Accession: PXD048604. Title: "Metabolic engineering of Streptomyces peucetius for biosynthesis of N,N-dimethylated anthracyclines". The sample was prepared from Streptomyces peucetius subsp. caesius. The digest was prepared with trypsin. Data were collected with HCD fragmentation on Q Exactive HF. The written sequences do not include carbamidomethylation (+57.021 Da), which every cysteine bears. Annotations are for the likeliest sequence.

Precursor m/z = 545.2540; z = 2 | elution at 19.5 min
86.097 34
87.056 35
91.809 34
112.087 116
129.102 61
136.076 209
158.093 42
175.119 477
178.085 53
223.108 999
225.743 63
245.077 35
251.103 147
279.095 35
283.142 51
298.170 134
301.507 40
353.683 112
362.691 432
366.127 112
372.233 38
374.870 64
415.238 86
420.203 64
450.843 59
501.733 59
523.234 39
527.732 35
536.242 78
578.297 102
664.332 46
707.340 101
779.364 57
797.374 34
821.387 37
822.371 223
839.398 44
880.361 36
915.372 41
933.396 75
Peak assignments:
ion	m/z
imm. R-NH3	112.087
imm. Y	136.076
y1-NH3+	158.093
y1+	175.119
a2+	223.108
internal DE	245.077
b2+	251.103
internal YD	279.095
y4++	298.170
y5-H2O++	353.683
y5++	362.691
b3+	366.127
y3-NH3+	415.238
y6++	420.203
y7++	501.733
precursor-H2O++	536.242
y4-NH3+	578.297
y5-NH3+	707.340
y6-H2O+	821.387
y6-NH3+	822.371
y6+	839.398
b7+	915.372
Sequence: SYDEYTRR
Assignment confidence: 98%
Modifications: none
Chemical formula: C46H68N14O17
Calculated monoisotopic mass: 1088.4887 Da
Explained intensity: 81%
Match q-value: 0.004
Measured neutral mass: 1088.493 Da
Stretches of unproven order: Y5-R7